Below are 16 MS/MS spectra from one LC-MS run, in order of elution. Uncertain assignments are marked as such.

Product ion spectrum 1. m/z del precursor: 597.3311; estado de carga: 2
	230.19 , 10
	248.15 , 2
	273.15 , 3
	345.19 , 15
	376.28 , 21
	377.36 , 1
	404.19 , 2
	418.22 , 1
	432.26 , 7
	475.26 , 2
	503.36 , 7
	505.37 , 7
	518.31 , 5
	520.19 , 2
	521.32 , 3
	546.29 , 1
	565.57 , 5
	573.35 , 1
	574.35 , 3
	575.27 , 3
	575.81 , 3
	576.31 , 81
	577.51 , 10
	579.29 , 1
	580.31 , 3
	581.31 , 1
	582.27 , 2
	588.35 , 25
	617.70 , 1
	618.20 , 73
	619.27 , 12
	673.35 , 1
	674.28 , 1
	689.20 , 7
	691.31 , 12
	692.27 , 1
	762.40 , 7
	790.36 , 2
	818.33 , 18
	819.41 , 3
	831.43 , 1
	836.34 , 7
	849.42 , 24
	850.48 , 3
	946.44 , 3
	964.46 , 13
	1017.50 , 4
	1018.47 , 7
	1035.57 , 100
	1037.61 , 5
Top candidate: [TMT6plex]-DSADAEK[TMT6plex]
Confidence: 99%
Labelled peaks:
345.19: b1
376.28: y1
377.36: y1 M+1
404.19: a2
432.26: b2
475.26: a3
503.36: b3
505.37: y2
576.31: y3
588.35: precursor-H2O(2+)
618.20: b4
619.27: b4 M+1
673.35: y4-H2O
689.20: b5
691.31: y4
692.27: y4 M+1
762.40: y5
790.36: a6
818.33: b6
819.41: b6 M+1
831.43: y6-H2O
849.42: y6
850.48: y6 M+1

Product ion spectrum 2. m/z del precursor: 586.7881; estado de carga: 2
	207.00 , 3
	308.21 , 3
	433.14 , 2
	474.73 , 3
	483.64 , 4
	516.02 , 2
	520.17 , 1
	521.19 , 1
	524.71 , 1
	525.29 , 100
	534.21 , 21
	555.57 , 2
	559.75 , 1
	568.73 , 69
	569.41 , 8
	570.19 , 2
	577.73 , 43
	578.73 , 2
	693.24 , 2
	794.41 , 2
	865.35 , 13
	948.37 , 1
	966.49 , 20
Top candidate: [TMT6plex]-GYAGDTATTS
Confidence: 99%
Labelled peaks:
207.00: y2
308.21: y3
577.73: precursor-H2O(2+)
794.41: b6
865.35: b7
966.49: b8

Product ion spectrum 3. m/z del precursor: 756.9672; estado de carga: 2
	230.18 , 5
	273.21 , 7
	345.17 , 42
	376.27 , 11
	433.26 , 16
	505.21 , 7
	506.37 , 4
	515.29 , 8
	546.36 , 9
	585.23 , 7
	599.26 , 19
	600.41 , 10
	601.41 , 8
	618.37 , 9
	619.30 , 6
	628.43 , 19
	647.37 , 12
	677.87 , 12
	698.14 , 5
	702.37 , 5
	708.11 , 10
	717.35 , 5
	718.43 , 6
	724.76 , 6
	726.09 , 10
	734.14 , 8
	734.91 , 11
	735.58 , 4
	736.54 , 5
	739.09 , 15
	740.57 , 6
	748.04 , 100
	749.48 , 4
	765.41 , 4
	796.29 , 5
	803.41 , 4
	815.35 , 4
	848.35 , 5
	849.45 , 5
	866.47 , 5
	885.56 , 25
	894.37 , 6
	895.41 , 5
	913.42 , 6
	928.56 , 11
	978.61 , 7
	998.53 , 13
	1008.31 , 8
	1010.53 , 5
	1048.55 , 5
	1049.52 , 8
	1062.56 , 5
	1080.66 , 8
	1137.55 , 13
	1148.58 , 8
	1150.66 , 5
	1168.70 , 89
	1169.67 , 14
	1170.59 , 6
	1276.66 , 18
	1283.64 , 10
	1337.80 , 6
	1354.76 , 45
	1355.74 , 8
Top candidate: [TMT6plex]-N[Deamidated]GIIHTTIGK[TMT6plex]
Confidence: 99%
Labelled peaks:
345.17: b1
376.27: y1
433.26: y2
515.29: b3
546.36: y3
628.43: b4
647.37: y4
748.04: precursor-H2O(2+)
765.41: b5
866.47: b6
885.56: y6
998.53: y7
1062.56: b8-H2O
1080.66: b8
1137.55: b9
1150.66: y9-H2O
1168.70: y9
1169.67: y9 M+1

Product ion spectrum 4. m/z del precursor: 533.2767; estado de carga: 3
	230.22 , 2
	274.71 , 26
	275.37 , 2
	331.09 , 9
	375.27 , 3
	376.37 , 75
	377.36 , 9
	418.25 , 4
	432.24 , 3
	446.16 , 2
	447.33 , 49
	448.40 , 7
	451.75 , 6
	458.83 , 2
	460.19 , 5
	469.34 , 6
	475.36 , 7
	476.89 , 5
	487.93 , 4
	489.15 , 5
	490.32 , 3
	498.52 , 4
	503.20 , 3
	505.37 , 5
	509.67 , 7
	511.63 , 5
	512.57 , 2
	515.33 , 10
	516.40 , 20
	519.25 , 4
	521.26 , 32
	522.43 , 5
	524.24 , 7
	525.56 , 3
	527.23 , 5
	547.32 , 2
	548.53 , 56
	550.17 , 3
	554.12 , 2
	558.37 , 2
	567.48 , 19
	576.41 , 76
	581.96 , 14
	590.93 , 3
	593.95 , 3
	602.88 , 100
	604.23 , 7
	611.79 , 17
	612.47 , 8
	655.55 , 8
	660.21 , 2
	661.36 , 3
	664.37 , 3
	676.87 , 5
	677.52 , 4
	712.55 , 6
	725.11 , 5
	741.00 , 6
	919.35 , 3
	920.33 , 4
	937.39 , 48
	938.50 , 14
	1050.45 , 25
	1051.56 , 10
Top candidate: VGNFMDDSAITAK[TMT6plex]
Confidence: 99%
Labelled peaks:
274.71: y3(2+)
331.09: y4(2+)
376.37: y1
377.36: y1 M+1
418.25: b4
447.33: y2
448.40: y2 M+1
469.34: b9(2+)
516.40: y8-H2O(2+)
521.26: a5
548.53: y3
567.48: b11-H2O(2+)
576.41: b11(2+)
581.96: y9-H2O(2+)
590.93: y9(2+)
602.88: b12-H2O(2+)
611.79: b12(2+)
655.55: y10-H2O(2+)
919.35: b9-H2O
937.39: b9
938.50: b9 M+1
1050.45: b10
1051.56: b10 M+1

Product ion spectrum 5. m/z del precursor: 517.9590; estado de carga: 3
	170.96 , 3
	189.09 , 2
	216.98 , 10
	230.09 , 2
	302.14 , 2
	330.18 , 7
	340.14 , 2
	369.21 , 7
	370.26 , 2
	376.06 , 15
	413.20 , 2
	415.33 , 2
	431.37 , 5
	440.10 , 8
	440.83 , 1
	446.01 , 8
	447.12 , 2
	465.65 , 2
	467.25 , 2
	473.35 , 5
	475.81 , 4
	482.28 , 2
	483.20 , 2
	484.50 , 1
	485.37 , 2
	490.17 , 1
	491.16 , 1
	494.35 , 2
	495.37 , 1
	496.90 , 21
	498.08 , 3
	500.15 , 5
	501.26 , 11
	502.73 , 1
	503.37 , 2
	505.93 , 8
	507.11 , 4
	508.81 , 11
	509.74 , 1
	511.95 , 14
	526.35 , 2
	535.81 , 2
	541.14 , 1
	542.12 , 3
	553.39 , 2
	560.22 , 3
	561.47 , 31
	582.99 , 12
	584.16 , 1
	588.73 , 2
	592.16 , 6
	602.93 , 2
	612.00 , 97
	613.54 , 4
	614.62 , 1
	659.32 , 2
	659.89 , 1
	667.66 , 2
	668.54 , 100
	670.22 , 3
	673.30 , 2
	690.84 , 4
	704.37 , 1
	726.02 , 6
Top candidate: TDITELEAFRK[TMT6plex]
Confidence: 99%
Labelled peaks:
216.98: b2
330.18: b3
376.06: y1 or y4(2+)
413.20: b4-H2O
446.01: y9(3+)
496.90: y6(2+)
511.95: precursor-H2O(3+)
560.22: b5
561.47: y7(2+)
588.73: b10(2+)
612.00: y8(2+)
668.54: y9(2+)
726.02: y10(2+)

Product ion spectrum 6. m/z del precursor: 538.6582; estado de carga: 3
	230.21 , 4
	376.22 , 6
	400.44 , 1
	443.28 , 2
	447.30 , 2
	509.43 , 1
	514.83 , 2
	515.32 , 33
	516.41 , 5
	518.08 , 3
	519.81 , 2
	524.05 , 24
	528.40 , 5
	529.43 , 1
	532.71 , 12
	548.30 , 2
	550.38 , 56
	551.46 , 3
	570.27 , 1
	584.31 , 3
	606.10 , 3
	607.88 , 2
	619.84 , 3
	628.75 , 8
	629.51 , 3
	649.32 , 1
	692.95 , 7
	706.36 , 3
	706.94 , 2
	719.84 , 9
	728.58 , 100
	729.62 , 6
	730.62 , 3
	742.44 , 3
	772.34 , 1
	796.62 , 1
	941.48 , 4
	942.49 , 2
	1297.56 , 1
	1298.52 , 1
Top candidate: unknown

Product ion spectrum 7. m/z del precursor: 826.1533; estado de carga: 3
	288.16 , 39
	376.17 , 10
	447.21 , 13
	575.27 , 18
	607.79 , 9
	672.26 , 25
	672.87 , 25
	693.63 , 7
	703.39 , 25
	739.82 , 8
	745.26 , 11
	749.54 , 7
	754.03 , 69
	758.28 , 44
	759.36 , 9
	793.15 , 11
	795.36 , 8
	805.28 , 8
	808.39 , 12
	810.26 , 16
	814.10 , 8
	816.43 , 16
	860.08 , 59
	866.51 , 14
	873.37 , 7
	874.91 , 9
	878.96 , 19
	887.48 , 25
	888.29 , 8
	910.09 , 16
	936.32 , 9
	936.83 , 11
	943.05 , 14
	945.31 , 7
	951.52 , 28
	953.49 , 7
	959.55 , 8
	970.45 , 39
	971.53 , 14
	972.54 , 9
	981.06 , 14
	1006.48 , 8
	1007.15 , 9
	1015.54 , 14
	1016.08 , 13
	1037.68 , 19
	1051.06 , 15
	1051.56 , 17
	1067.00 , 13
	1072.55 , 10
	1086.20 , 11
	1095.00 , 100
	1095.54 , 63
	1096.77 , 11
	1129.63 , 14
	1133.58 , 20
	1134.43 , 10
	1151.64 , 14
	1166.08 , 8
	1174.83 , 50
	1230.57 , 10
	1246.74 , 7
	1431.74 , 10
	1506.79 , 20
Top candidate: K[TMT6plex]GYINSLGALTGGQALQQAK[TMT6plex]
Confidence: 98%
Labelled peaks:
288.16: y3(2+)
376.17: y1
447.21: y2
575.27: y3
672.26: y11(2+)
703.39: y4
793.15: y14(2+)
795.36: b14(2+)
805.28: b5
816.43: y5
878.96: b16-NH3(2+) or b16-H2O(2+)
887.48: y6
888.29: y6 M+1
951.52: b17(2+)
1006.48: b18-H2O(2+)
1015.54: y7
1051.06: b19(2+) or y19-H2O(2+)
1072.55: y8
1129.63: y9
1133.58: b9
1134.43: b9 M+1
1230.57: y10
1246.74: b10

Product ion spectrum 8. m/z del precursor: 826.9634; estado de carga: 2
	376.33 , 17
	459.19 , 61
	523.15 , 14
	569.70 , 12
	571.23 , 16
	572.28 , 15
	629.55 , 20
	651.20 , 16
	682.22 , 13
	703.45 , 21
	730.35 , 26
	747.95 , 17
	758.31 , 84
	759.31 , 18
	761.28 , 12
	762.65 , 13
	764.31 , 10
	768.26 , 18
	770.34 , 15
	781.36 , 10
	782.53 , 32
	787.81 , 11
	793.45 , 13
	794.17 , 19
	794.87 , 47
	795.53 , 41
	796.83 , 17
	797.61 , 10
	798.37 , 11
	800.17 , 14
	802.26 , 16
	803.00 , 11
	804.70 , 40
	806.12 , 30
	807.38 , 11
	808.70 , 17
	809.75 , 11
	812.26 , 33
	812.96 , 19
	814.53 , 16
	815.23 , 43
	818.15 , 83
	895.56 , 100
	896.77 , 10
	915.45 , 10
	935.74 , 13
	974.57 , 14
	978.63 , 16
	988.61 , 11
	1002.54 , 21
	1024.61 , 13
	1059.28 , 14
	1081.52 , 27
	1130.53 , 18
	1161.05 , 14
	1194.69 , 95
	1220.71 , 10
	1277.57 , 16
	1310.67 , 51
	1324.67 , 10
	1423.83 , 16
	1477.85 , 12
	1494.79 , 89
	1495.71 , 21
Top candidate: [TMT6plex]-GGDLGQ[Deamidated]PFQFK[TMT6plex]
Confidence: 99%
Labelled peaks:
376.33: y1
459.19: b3
572.28: b4
730.35: a6
758.31: b6
759.31: b6 M+1
798.37: y4
818.15: precursor-H2O(2+)
895.56: y5
1002.54: b8
1024.61: y6
1081.52: y7
1130.53: b9
1194.69: y8
1277.57: b10

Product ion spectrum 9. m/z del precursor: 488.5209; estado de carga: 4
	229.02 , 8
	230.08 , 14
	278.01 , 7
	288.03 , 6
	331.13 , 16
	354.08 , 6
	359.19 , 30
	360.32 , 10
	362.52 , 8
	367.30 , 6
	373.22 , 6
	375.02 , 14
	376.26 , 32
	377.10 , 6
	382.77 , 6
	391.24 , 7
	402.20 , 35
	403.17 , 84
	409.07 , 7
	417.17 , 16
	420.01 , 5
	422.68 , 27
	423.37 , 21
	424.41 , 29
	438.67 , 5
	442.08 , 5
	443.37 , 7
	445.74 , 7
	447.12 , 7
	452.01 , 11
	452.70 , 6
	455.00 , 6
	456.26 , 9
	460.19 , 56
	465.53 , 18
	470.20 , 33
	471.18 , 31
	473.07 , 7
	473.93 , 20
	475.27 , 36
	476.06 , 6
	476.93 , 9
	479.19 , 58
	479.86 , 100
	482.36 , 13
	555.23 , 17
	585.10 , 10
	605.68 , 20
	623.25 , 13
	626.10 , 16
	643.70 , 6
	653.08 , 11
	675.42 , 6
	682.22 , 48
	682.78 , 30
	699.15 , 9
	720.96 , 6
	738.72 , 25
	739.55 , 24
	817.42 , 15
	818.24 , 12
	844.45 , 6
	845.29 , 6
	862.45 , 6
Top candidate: [TMT6plex]-HMGWTEAADLIVK[TMT6plex] and a sodium ion in place of a proton (+21.982 Da), position not fixed by the fragments
Confidence: 90%
Labelled peaks:
367.30: b1
376.26: y1
377.10: y1 M+1
470.20: a2
475.27: y2
479.86: y7(2+)
555.23: b3 or y8(2+)
605.68: y9(2+)
626.10: b9(2+)
682.22: b10(2+)
699.15: y10(2+)
738.72: b11(2+)

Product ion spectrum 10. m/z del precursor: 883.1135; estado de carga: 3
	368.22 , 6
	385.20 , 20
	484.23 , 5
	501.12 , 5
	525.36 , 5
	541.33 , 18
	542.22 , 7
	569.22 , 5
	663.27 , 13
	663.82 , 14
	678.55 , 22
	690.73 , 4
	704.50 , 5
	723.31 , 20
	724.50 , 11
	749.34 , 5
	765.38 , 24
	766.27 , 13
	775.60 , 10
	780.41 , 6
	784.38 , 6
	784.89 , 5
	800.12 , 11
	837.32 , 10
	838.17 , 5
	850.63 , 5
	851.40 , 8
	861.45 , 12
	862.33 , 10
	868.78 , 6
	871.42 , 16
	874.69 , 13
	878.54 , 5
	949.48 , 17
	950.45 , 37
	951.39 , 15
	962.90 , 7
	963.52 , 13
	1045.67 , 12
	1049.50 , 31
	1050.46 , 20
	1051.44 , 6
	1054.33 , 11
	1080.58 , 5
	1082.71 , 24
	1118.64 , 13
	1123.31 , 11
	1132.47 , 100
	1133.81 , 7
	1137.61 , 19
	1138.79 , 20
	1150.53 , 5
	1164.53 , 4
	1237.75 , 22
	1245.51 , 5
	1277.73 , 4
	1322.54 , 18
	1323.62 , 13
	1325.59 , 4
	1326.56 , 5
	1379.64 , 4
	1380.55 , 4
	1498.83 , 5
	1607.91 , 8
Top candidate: [TMT6plex]-YNTN[Deamidated]GGIVTGDGMGMALSHGVPLR
Confidence: 85%
Also possible: [TMT6plex]-YN[Deamidated]TNGGIVTGDGMGMALSHGVPLR - 10%
Labelled peaks under the best match:
368.22: y3-NH3
385.20: y3
484.23: y4
541.33: y5
542.22: y5 M+1
569.22: y11(2+)
663.82: y13(2+)
678.55: y6
723.31: b4
724.50: b4 M+1
749.34: y15(2+)
765.38: y7
766.27: y7 M+1
775.60: b14-H2O(2+)
780.41: b5
784.38: b14(2+)
800.12: y16(2+)
837.32: b6
838.17: b6 M+1
861.45: y8-NH3
878.54: y8
949.48: y9
950.45: b7
951.39: b7 M+1
962.90: y20(2+)
1049.50: b8
1050.46: b8 M+1
1054.33: b19(2+)
1080.58: y10
1082.71: b20(2+)
1132.47: b21(2+)
1137.61: y11
1150.53: b9
1322.54: b11
1323.62: b11 M+1
1325.59: y13
1379.64: b12
1380.55: b12 M+1

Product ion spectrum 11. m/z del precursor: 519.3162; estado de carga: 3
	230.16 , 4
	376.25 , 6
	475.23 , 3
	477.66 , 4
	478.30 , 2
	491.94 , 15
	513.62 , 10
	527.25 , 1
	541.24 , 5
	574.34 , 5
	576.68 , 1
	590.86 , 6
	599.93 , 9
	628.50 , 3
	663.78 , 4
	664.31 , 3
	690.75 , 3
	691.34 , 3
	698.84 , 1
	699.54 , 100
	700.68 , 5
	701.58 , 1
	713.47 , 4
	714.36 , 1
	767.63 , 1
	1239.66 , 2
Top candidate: [TMT6plex]-AVNGLFEVVK[TMT6plex] with a sodium ion in place of a proton (+21.982 Da) (unlocalised)
Confidence: 40%
Also possible: something unlisted - 60%
Labelled peaks:
376.25: y1
475.23: y2
491.94: b7(2+)
513.62: precursor-H2O(3+)
541.24: b8(2+)
574.34: y3
590.86: b9(2+)
628.50: y9(2+)

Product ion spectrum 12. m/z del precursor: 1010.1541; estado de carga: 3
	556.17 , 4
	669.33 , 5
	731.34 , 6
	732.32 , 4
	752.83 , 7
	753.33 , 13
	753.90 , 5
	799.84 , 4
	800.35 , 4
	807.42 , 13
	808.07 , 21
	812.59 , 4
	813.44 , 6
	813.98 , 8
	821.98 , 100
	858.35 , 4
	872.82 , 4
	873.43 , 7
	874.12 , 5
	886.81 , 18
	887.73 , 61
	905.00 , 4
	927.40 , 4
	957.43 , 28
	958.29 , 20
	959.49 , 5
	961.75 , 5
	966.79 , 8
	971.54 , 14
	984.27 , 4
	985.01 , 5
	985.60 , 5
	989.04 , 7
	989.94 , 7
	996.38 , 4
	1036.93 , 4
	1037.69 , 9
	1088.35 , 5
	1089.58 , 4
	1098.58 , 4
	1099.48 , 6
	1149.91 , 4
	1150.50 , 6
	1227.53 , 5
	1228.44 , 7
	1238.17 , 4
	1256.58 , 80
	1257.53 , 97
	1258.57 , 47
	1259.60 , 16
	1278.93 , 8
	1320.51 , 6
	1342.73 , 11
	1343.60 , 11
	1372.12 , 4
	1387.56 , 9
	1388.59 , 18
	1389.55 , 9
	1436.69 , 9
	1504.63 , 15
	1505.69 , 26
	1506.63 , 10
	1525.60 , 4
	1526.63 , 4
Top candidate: [TMT6plex]-YYITTLNENYHMPAMPEGAEEGIR
Confidence: 99%
Labelled peaks:
556.17: b2
669.33: b3
731.34: y7
886.81: b12(2+)
957.43: y9
958.29: y9 M+1
1088.35: y10
1098.58: b7
1227.53: b8
1256.58: y12
1342.73: b21(2+)
1387.56: y13
1504.63: b10

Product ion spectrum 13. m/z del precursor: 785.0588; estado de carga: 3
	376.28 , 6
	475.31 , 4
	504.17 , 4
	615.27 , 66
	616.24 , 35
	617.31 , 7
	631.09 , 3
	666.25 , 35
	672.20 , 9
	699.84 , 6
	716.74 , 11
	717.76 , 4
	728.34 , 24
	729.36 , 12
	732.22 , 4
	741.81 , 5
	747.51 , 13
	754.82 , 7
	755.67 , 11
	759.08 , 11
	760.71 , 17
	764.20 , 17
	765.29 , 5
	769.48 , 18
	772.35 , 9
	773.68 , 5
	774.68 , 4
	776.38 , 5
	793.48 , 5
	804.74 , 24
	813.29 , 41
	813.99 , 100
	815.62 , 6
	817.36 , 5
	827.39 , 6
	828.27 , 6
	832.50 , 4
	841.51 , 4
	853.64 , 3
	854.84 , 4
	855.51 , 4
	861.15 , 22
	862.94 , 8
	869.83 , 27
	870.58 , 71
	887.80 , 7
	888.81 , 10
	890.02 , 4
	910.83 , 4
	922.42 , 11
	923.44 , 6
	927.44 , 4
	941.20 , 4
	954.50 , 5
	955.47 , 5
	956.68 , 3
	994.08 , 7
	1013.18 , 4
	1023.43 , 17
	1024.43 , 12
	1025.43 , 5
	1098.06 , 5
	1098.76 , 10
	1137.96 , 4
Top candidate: [TMT6plex]-GFMEVETPMM[Oxidation]QVIPGGASAR
Confidence: 55%
Also possible: [TMT6plex]-GFMEVETPM[Oxidation]MQVIPGGASAR - 35%
Labelled peaks under the best match:
615.27: y7
616.24: y7 M+1
666.25: y13(2+)
699.84: b10(2+)
716.74: y14(2+)
728.34: y8
729.36: y8 M+1
764.20: b11(2+)
772.35: y15-NH3(2+) or y15-H2O(2+)
793.48: b5
813.29: b12(2+)
827.39: y9
861.15: b13-H2O(2+)
869.83: b13(2+)
922.42: b6
923.44: b6 M+1
955.47: y10
1023.43: b7
1024.43: b7 M+1

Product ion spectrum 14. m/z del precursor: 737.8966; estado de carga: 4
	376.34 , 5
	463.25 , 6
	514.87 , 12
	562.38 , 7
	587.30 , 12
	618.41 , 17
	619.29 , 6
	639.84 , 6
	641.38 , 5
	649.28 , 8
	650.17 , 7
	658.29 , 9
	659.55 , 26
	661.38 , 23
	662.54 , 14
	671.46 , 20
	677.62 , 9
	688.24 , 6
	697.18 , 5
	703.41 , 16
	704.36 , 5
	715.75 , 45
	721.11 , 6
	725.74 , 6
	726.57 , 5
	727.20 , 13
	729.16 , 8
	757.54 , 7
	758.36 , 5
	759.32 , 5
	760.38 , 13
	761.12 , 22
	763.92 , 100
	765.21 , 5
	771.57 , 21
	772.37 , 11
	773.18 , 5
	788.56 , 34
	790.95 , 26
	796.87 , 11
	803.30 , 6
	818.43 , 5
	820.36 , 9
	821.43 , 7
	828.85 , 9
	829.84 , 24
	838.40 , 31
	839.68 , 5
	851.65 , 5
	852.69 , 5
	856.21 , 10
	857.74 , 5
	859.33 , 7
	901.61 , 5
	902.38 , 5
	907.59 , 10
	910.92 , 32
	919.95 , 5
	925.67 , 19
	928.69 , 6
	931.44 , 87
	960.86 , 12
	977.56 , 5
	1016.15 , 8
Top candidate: [TMT6plex]-NAGDAIMQVYDGTK[TMT6plex]PMDVVSK[TMT6plex] with a sodium ion in place of a proton (+21.982 Da); the site is not settled
Confidence: 90%
Labelled peaks:
376.34: y1
463.25: y2
562.38: y3
587.30: b4
641.38: b5-NH3
658.29: b5
661.38: y4
715.75: b11(2+)
760.38: y10(2+)
771.57: b6
788.56: y17(3+)
828.85: y11(2+)
902.38: b7
907.59: y6
910.92: y12(2+)

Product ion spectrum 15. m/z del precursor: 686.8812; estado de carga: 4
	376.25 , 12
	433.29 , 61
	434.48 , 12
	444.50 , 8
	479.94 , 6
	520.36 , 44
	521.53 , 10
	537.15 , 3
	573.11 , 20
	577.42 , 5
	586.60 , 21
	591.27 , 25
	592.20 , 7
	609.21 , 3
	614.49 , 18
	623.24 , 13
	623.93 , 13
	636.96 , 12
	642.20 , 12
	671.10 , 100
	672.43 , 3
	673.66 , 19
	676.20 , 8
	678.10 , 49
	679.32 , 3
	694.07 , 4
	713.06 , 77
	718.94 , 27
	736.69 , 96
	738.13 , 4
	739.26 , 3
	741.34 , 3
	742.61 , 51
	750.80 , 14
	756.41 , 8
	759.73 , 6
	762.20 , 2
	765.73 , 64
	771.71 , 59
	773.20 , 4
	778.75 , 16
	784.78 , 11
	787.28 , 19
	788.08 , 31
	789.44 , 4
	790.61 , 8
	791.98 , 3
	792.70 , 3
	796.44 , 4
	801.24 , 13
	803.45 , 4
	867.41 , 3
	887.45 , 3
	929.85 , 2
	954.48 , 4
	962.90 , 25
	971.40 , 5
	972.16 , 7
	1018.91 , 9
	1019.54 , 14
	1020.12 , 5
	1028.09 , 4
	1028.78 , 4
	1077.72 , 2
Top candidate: [TMT6plex]-EPQGFVADATINTPN[Deamidated]GVLVASGK[TMT6plex]
Confidence: 85%
Also possible: something unlisted - 15%
Labelled peaks:
376.25: y1
433.29: y2
434.48: y2 M+1
520.36: y3
521.53: y3 M+1
586.60: y10(2+)
591.27: y4
592.20: y4 M+1
623.24: b4-H2O or b10(2+)
636.96: y11(2+)
671.10: b11-H2O(2+)
672.43: y5-H2O
694.07: y12(2+)
736.69: b12(2+)
750.80: y13(2+)
787.28: b13(2+)
801.24: y14(2+)
803.45: y6
887.45: b6
1018.91: b18-H2O(2+)
1028.09: b18(2+)
1077.72: b19(2+)

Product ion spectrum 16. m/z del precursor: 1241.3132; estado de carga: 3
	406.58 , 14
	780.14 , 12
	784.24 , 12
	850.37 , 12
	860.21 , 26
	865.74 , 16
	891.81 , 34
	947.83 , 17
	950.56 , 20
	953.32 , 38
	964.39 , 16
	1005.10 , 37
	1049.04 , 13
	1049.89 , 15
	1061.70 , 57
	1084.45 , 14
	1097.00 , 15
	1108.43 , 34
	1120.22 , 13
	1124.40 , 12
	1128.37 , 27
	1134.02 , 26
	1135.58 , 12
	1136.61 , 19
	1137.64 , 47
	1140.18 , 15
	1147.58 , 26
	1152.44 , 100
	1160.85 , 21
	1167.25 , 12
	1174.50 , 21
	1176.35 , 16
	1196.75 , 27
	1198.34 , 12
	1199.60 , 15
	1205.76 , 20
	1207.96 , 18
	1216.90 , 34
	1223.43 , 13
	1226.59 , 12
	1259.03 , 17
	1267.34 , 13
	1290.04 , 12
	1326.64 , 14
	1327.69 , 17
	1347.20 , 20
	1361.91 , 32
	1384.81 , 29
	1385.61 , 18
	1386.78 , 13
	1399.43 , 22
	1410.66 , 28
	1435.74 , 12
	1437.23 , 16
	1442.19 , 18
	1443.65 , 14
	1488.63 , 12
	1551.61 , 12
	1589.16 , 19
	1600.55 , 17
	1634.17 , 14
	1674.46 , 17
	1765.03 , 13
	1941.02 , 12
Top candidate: [TMT6plex]-EAEGSHIMLGAQNVDLN[Deamidated]LSGAFTGETSAAMLK[TMT6plex]
Confidence: 40%
Also possible: [TMT6plex]-EAEGSHIMLGAQNVDLNLSGAFTGETSAAMLK[TMT6plex] with an M+1 precursor - 20%; something unlisted - 40%
Labelled peaks under the best match:
784.24: b13(2+)
891.81: b15(2+)
947.83: b16(2+)
950.56: y7
953.32: b7
1005.10: b17(2+)
1061.70: b18(2+) or y8-H2O
1084.45: b8
1134.02: b20(2+)
1136.61: y9
1160.85: b21-H2O(2+)
1199.60: y21(2+)
1384.81: y11
1385.61: y11 M+1
1435.74: b12-H2O
1437.23: b26(2+)
1442.19: y26(2+)
1551.61: b29(2+)
1941.02: y17

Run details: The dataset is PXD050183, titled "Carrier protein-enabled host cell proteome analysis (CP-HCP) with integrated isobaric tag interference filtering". The biological material was derived from Escherichia coli. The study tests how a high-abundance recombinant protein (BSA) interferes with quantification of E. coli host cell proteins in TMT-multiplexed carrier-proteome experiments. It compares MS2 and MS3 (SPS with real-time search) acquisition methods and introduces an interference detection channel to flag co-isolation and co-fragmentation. Experimental condition: strain: DH5-alpha; material: cell lysate digest; medium: LB broth. Enzyme: trypsin. Fragment spectra were generated by CID and measured on Orbitrap Fusion. Fragment masses are of low resolution, good to about 0.5 m/z.